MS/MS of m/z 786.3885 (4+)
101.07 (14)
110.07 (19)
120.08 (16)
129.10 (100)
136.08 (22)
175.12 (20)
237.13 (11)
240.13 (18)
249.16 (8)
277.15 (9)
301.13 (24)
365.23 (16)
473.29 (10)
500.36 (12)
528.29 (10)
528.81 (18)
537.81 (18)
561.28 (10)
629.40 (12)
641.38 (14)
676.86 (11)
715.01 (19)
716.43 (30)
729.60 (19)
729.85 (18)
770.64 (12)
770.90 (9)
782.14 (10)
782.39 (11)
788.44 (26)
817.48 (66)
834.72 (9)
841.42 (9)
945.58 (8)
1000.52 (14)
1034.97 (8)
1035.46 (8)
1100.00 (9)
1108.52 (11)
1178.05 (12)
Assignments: 175.12 y(1), 500.36 y(4), 629.40 y(5), 716.43 y(6), 817.48 y(7), 945.58 y(8), 473.29 y(8)²⁺, 537.81 y(9)²⁺, 676.86 y(11)²⁺, 841.42 y(14)²⁺, 561.28 y(14)³⁺, 715.01 y(18)³⁺, 1178.05 y(20)²⁺, 834.72 y(21)³⁺, 729.60 y(24)⁴⁺, 365.23 b(3), 528.29 b(4), 641.38 b(5), 788.44 b(6), 1000.52 b(8), 1034.97 b(17)²⁺, 528.81 y(9)-H2O²⁺, 782.14 p-NH3⁴⁺, 237.13 VH internal, 249.16 YL-CO internal, 277.15 YL internal, 301.13 HY internal, 110.07 immonium H, 120.08 immonium F, 136.08 immonium Y, 729.85 y(24)⁴⁺ 13C, 782.39 p-NH3⁴⁺ 13C
Interpretation: KVHYLFPDGKEM[Oxidation]AEEYDEKTSELLVR
Match confidence: 99%
Close rivals: none found
Mods: oxidation on M12
Theoretical neutral mass: 3141.5329 Da
Mass error: -2.5 ppm
Bonds covered: 15 of 25
Source protein: Protein DPCD (DPCD, Q9BVM2)
Residues: 25-50
Protein's organism: Homo sapiens
Residues whose order the peaks leave open: K1-V2, P7-D8, G9-M12, A13-E15, Y16-D17, L23-V25

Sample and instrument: The sample was prepared from Homo sapiens. Sample details: material: ejaculated spermatozoa. Enzyme used for proteolysis: trypsin. Ions fragmented via HCD.